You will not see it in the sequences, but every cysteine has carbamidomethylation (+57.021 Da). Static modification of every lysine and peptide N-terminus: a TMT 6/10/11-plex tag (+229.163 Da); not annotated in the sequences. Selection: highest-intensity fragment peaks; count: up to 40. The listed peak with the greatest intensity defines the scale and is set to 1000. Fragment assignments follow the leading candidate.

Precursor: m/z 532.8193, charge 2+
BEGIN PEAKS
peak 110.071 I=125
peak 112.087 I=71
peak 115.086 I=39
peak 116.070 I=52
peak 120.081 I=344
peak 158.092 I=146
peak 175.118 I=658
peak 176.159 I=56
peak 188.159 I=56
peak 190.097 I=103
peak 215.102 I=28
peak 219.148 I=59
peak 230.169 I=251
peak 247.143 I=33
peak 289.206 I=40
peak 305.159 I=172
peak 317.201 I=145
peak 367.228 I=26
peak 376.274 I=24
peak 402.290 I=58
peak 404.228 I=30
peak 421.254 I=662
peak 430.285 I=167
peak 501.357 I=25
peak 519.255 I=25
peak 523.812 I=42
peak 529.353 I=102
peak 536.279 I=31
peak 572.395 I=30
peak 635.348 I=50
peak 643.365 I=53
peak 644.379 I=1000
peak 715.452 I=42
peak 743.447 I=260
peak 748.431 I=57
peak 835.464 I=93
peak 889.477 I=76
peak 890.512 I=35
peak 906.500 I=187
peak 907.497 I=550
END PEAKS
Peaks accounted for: 175.118 [y1 +R] | 421.254 [y3 +VF] | 536.279 [y4 +D] | 635.348 [y5 +V] | 748.431 [y6 +I] | 317.201 [b1 +S] | 430.285 [b2 +I] | 529.353 [b3 +V] | 644.379 [b4 +D] | 743.447 [b5 +V] | 890.512 [b6 +F] | 158.092 [y1-NH3] | 305.159 [y2-NH3] | 404.228 [y3-NH3] | 519.255 [y4-NH3] | 289.206 [a1] | 402.290 [a2] | 501.357 [a3] | 715.452 [a5] | 523.812 [parent-H2O^2] | 215.102 [internal VD] | 219.148 [internal VF-CO] | 247.143 [internal VF] | 112.087 [immonium R-NH3] | 120.081 [immonium F] | 230.169 [cleaved tag]
Sequences that fit:
  SIVDVFR, 99%
PTMs: only the fixed ones
Formula: C46[13C]4H82N11[15N]O13
Theoretical neutral mass: 1063.6229 Da
Intensity explained: 76%
Bond coverage: 6 of 6
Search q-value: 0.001
Protein: Uncharacterized protein (NEMVEDRAFT_v1g100451, A7S119)
Location: 176-182
Species: Nematostella vectensis
Order not fixed by the main ion series: none

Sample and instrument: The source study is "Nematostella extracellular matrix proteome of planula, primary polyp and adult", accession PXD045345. The sample derives from Nematostella vectensis. Digestion: trypsin. The spectra were recorded on Q Exactive.